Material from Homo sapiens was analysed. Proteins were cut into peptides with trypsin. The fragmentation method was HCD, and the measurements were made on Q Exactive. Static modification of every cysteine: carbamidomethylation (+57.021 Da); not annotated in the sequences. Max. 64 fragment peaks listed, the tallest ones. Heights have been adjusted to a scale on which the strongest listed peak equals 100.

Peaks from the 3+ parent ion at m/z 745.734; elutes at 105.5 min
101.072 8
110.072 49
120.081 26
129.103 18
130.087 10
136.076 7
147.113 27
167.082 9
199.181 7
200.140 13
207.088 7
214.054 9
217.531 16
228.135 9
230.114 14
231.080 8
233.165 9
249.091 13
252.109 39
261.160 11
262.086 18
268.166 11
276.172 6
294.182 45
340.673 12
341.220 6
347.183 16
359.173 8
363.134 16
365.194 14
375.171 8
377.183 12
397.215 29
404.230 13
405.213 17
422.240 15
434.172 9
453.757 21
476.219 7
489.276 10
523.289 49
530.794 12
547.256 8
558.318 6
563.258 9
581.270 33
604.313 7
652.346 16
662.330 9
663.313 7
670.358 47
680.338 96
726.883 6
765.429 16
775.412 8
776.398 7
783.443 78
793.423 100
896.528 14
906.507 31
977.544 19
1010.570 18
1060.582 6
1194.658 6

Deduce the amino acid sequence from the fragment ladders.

Precursor (3+) at m/z 745.734: neutral mass 2234.180 Da.

y series (read from the C-terminus; start 19.018, water plus a proton):
y1 147.113: +128.095 = K
y2 294.182: +147.069 = F
y3 422.240: +128.058 = Q
y4 523.289: +101.049 = T
y5 670.358: +147.069 = F
y6 783.443: +113.085 = L/I
y7 896.528: +113.085 = L/I
y8 1010.570: +114.042 = N
Taking the last y ion from MH+ leaves 1224.62 = residues not identified by this step

Starting from a proton (1.007), the b series reads from the N-terminus:
b2 252.109: +251.102 = a gap consistent with H + N
b3 365.194: +113.085 = L/I
b5 581.270: +216.076 = a gap consistent with D + T, or E + S
b6 680.338: +99.068 = V
b7 793.423: +113.085 = L/I
b8 906.507: +113.084 = L/I
b9 977.544: +71.037 = A

Between the cleavages of b 977.544 and y 1010.570, by the precursor mass: 248.08 = a gap consistent with M(+15.99) + T

Result: {251.102}L{216.076}VLLA{248.08}NLLFTQFK, incomplete where a mass is shown. Read L as L or I.

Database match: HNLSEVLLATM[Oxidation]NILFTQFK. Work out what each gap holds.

251.102 = HN (calculated 251.102)
216.076 = SE (calculated 216.075)
248.08 = TM[Oxidation] (calculated 248.083)
Peptide mass: 2234.177 Da (calculated).

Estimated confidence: near certain, 99%
Labelled peaks:
- 793.423: b7
- 680.338: b6
- 783.443: y6
- 110.072: immonium H
- 523.289: y4
- 670.358: y5
- 294.182: y2
- 252.109: b2
- 581.270: b5
- 906.507: b8
- 397.215: b7++
- 147.113: y1
- 120.081: immonium F
- 453.757: b8++
- 977.544: b9
- 1010.570: y8
- 129.103: y1-H2O
- 262.086: int M[Oxidation]N
- 405.213: y3-NH3
- 652.346: y5-H2O
- 347.183: b3-H2O
- 363.134: int TM[Oxidation]N
- 765.429: y6-H2O
- 422.240: y3
- 365.194: b3
- 230.114: int TQ
- 896.528: y7
- 249.091: int TM[Oxidation]
- 404.230: y3-H2O
- 200.140: int NL-CO
- 377.183: int FTQ
- 340.673: b6++
- 530.794: b10-H2O++
- 261.160: int LF
- 130.087: y1-NH3
- 489.276: b9++
- 434.172: int ATM[Oxidation]N
- 233.165: int LF-CO
- 563.258: b5-H2O
- 228.135: int NL
- 662.330: b6-H2O
- 775.412: b7-H2O
- 375.171: int M[Oxidation]NI
- 359.173: int FTQ-H2O
- 231.080: int TM[Oxidation]-H2O
- 101.072: immonium Q
- 776.398: b7-NH3
- 604.313: b11-H2O++
- 663.313: b6-NH3
- 476.219: int TM[Oxidation]NI
- 276.172: y2-H2O
- 1060.582: b10-H2O
- 1194.658: y10-CH4SO
- 341.220: int NIL
- 726.883: b13++